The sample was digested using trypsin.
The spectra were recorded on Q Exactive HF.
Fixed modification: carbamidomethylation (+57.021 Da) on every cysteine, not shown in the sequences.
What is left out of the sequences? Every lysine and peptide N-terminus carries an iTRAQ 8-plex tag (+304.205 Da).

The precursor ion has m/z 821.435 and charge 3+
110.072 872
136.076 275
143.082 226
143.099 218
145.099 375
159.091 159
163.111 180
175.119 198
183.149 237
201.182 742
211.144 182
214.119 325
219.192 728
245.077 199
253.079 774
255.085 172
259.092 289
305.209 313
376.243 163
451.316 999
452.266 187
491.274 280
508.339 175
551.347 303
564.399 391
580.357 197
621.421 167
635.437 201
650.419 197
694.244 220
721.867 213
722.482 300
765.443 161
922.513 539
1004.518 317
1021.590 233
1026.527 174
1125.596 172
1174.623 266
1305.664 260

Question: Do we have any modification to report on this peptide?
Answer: None.

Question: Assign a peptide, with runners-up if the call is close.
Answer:
#1 FVVDTCVDEEELSALK: very strong

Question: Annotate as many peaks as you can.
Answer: 305.209 is cleaved tag | 451.316 is y1+ | 551.347 is b2+ | 564.399 is y2+ | 635.437 is y3+ | 650.419 is b3+ | 722.482 is y4+ | 765.443 is b4+ | 1026.527 is b6+ | 1125.596 is b7+